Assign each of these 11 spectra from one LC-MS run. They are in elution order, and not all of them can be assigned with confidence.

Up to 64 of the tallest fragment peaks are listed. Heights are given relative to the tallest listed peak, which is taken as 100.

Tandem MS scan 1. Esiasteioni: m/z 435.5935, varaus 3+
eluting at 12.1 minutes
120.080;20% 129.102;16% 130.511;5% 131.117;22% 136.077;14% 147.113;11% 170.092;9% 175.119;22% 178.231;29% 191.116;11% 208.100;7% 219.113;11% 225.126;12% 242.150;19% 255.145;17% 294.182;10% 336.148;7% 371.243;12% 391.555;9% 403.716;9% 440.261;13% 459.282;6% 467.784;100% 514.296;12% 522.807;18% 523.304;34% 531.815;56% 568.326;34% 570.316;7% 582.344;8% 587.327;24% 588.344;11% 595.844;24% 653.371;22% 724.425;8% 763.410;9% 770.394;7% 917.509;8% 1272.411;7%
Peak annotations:
m/z 175.119: y1
m/z 568.326: y6
m/z 724.425: y7
m/z 467.784: y9²⁺
m/z 531.815: y10²⁺
m/z 595.844: y11²⁺
m/z 242.150: b2
m/z 255.145: y2-NH3
m/z 523.304: y10-NH3²⁺
m/z 587.327: y11-NH3²⁺
m/z 225.126: b2-NH3
Likeliest peptide: LQQPLRPAGAPR as its M+1 isotope (confidence 99%)
Calculated mass: 1302.7521 Da
Protein: Uncharacterized protein (I4F81_010250, A0ACC3CC44)

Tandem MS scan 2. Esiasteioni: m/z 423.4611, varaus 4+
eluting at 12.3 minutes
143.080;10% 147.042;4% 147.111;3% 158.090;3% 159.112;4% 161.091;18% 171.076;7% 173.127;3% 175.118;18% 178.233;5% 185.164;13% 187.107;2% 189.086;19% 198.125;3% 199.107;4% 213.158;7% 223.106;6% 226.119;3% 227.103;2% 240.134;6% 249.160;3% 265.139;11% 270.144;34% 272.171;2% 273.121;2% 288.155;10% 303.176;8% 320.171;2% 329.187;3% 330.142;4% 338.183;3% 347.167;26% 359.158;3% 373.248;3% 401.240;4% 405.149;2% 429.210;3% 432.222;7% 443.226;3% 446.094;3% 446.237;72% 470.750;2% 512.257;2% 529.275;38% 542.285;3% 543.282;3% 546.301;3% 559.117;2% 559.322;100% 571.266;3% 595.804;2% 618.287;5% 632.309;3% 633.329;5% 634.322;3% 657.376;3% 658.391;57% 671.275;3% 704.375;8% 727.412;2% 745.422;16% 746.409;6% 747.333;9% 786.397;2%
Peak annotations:
m/z 175.118: y1
m/z 303.176: y3
m/z 432.222: y4
m/z 529.275: y5
m/z 265.139: y5²⁺
m/z 657.376: y6
m/z 329.187: y6²⁺
m/z 786.397: y7
m/z 470.750: y9²⁺
m/z 595.804: y11²⁺
m/z 443.226: y12³⁺
m/z 158.090: y1-NH3
m/z 543.282: y10-H2O²⁺
m/z 223.106: a2
Likeliest peptide: YSLHSYAT(-h2o)EKPEGAR (confidence 65%); else YSLHSYATE(-h2o)KPEGAR (confidence 15%); else YSLHS(-h2o)YATEKPEGAR (confidence 5%)

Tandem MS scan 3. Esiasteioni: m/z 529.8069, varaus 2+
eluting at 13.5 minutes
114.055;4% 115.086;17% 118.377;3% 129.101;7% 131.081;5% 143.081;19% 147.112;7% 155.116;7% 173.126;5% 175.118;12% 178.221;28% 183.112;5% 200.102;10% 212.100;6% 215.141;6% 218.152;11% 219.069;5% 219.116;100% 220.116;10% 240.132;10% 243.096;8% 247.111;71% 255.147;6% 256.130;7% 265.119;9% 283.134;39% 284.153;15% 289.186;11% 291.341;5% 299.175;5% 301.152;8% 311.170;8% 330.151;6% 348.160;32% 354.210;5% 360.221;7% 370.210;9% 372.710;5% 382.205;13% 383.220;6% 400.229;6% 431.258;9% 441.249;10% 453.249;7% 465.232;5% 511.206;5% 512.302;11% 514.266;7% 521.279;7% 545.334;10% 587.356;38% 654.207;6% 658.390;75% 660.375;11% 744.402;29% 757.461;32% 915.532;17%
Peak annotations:
m/z 147.112: y1
m/z 218.152: y2
m/z 289.186: y3
m/z 587.356: y7
m/z 658.390: y8
m/z 757.461: y9
m/z 915.532: y11
m/z 143.081: b2
m/z 200.102: b3
m/z 301.152: b4
m/z 129.101: y1-H2O
m/z 382.205: b5-H2O
m/z 453.249: b6-H2O
m/z 115.086: a2
m/z 299.175: internal VAGA
Likeliest peptide: AAGTVAGAAVAAK as its M+1 isotope (confidence 99%)
Calculated mass: 1056.5928 Da
Protein: Uncharacterized protein (I4F81_004211, A0ACC3BUN5)

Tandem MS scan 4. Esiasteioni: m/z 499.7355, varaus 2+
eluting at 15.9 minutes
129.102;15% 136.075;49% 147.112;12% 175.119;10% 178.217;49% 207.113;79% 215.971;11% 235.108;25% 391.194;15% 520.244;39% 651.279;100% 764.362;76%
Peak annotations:
m/z 175.119: y1
m/z 391.194: y3
m/z 651.279: y5
m/z 764.362: y6
m/z 235.108: b2
m/z 207.113: a2
m/z 136.075: Imm-Y
Likeliest peptide: AYIMESER (confidence 99%)
Calculated mass: 997.4539 Da
Specificity: one end was not made by the enzyme

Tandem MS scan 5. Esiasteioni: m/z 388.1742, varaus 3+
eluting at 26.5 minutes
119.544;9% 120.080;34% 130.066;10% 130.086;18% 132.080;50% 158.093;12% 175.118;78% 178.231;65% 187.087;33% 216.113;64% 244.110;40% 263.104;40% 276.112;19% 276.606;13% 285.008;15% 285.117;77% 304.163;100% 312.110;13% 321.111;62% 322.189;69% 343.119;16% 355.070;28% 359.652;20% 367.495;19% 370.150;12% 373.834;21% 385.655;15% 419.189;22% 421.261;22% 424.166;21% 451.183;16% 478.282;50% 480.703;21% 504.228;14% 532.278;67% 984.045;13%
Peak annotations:
m/z 175.118: y1
m/z 322.189: y2
m/z 421.261: y3
m/z 478.282: y4
m/z 359.652: y6²⁺
m/z 424.166: y7²⁺
m/z 480.703: y8²⁺
m/z 158.093: y1-NH3
m/z 120.080: Imm-F
Likeliest peptide: TTLESDGVFR with a calcium ion in place of two protons (+37.947 Da) (unlocalised) (confidence 90%)
Protein: Photosystem II CP47 reaction center protein (psbB, Q1XDG4)

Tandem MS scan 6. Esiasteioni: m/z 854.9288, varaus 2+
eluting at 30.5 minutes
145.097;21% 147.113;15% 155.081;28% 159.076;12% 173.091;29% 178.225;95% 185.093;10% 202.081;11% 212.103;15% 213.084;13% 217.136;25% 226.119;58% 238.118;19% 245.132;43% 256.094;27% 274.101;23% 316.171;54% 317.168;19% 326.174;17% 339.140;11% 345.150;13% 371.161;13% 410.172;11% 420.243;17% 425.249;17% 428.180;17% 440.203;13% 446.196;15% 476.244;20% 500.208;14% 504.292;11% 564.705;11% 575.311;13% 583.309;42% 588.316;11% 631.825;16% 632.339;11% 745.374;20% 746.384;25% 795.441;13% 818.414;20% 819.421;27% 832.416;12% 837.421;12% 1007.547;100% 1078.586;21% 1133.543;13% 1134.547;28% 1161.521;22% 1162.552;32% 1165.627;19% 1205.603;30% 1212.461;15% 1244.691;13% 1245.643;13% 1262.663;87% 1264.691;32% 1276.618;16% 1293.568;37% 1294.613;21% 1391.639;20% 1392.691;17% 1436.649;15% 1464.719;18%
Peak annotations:
m/z 147.113: y1
m/z 420.243: y4
m/z 583.309: y5
m/z 1007.547: y9
m/z 1078.586: y10
m/z 1165.627: y11
m/z 1262.663: y12
m/z 631.825: y12²⁺
m/z 1464.719: y14
m/z 173.091: b2
m/z 446.196: b5
m/z 1245.643: y12-NH3
m/z 155.081: b2-H2O
m/z 226.119: b3-H2O
m/z 428.180: b5-H2O
m/z 145.097: a2
m/z 256.094: internal ASD-H2O
m/z 274.101: internal ASD
m/z 326.174: internal PDL
Likeliest peptide: ATASDPSAPDLVYTATK as its M+1 isotope (confidence 99%)
Calculated mass: 1706.8363 Da
Protein: Uncharacterized protein (I4F81_001636, A0ACC3BN72)

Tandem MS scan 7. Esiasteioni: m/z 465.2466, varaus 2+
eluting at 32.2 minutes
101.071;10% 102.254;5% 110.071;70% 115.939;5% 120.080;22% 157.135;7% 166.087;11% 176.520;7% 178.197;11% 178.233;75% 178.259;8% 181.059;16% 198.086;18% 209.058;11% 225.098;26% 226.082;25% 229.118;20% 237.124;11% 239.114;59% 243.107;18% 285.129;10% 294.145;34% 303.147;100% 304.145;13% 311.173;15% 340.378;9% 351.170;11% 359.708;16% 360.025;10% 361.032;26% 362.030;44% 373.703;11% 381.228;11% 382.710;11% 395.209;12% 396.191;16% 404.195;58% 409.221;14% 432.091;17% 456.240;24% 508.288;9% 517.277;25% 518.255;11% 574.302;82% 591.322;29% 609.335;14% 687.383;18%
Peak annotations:
m/z 166.087: y1
m/z 303.147: y2
m/z 404.195: y3
m/z 517.277: y4
m/z 574.302: y5
m/z 687.383: y6
m/z 243.107: b2
m/z 382.710: b7²⁺
m/z 225.098: b2-H2O
m/z 226.082: b2-NH3
m/z 395.209: b4-H2O
m/z 396.191: b4-NH3
m/z 508.288: b5-H2O
m/z 609.335: b6-H2O
m/z 373.703: b7-H2O²⁺
m/z 101.071: a1
m/z 456.240: p-H2O²⁺
m/z 239.114: internal TH
m/z 409.221: internal GITH
m/z 110.071: Imm-H
m/z 120.080: Imm-F
Likeliest peptide: QNLGITHF (confidence 99%)
Calculated mass: 928.4767 Da
Specificity: one end was not made by the enzyme

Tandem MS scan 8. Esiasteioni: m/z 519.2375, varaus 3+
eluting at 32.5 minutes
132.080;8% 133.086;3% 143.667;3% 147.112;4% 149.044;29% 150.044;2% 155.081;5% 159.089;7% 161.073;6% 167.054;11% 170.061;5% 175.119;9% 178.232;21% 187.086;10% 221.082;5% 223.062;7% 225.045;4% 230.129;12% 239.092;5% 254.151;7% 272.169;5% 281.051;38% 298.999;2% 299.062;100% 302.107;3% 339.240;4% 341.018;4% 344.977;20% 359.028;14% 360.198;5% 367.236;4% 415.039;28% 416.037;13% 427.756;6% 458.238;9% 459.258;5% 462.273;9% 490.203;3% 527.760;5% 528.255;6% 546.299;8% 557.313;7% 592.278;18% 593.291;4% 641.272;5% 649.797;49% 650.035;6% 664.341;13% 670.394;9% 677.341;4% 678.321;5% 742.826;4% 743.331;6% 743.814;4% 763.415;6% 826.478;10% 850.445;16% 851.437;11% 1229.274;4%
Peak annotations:
m/z 175.119: y1
m/z 360.198: y3
m/z 546.299: y5
m/z 677.341: y6
m/z 592.278: y11²⁺
m/z 649.797: y12²⁺
m/z 742.826: y13²⁺
m/z 641.272: y12-NH3²⁺
m/z 230.129: a2
m/z 159.089: Imm-W
m/z 743.331: y13²⁺ M+1
Likeliest peptide: AWDEGVAQMSVGQR with a sodium ion in place of a proton (+21.982 Da); the site is not settled (confidence 90%)
Protein: Uncharacterized protein (I4F81_009915, A0ACC3CC75)

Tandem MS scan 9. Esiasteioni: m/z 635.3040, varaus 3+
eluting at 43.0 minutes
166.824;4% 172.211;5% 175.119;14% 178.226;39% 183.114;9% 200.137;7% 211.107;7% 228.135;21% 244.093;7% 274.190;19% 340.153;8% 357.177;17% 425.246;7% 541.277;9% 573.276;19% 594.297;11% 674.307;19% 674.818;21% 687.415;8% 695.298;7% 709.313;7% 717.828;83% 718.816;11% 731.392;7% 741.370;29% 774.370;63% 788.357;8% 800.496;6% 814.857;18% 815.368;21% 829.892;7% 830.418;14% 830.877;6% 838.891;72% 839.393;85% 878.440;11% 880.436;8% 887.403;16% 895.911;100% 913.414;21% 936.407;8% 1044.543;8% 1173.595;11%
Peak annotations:
m/z 175.119: y1
m/z 594.297: y5
m/z 741.370: y6
m/z 674.307: y12²⁺
m/z 717.828: y13²⁺
m/z 774.370: y14²⁺
m/z 838.891: y15²⁺
m/z 895.911: y16²⁺
m/z 228.135: b2
m/z 357.177: b3
m/z 709.313: y13-NH3²⁺
m/z 829.892: y15-H2O²⁺
m/z 887.403: y16-NH3²⁺
m/z 211.107: b2-NH3
m/z 340.153: b3-NH3
m/z 200.137: a2
m/z 244.093: internal NE
m/z 839.393: y15²⁺ M+1
Likeliest peptide: INELSGNIQGDFGQSFR with a sodium ion in place of a proton (+21.982 Da) (unlocalised) (confidence 90%)

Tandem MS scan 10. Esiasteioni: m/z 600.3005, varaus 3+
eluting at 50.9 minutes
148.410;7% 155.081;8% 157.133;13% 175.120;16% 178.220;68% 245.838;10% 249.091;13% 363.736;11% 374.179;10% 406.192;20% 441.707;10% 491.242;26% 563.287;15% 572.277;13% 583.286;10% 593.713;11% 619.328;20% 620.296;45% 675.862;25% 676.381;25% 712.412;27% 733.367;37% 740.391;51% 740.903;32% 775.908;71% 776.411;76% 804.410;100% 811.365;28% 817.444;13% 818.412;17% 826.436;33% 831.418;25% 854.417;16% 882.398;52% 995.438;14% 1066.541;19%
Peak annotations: nothing assigned
Likeliest peptide: not identified

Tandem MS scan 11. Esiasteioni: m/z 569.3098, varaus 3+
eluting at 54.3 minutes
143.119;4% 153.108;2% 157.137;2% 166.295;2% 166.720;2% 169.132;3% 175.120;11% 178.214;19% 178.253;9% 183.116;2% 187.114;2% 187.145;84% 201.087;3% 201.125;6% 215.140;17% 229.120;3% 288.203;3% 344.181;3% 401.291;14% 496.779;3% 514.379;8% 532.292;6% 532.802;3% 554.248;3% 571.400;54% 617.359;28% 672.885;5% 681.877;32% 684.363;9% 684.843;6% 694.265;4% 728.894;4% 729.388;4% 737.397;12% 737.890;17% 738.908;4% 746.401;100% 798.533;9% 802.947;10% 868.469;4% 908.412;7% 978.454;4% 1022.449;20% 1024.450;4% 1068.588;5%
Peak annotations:
m/z 175.120: y1
m/z 288.203: y2
m/z 401.291: y3
m/z 514.379: y4
m/z 571.400: y5
m/z 798.533: y7
m/z 496.779: y9²⁺
m/z 532.292: y10²⁺
m/z 617.359: y12²⁺
m/z 681.877: y13²⁺
m/z 746.401: y14²⁺
m/z 802.947: y15²⁺
m/z 215.140: b2
m/z 344.181: b3
m/z 908.412: b9
m/z 1022.449: b10
m/z 672.885: y13-H2O²⁺
m/z 737.397: y14-H2O²⁺
m/z 737.890: y14-NH3²⁺
m/z 187.145: a2
Likeliest peptide: TLEEGLAGDNIGILLR and a sodium ion in place of a proton (+21.982 Da), position not fixed by the fragments (confidence 90%)

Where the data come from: Species sampled: Pyropia haitanensis. Conditions of this sample: material: thalli; treatment: hydrated (control). Enzymatic digestion was performed using trypsin. Fragment spectra were generated by HCD and measured on Orbitrap Fusion Lumos.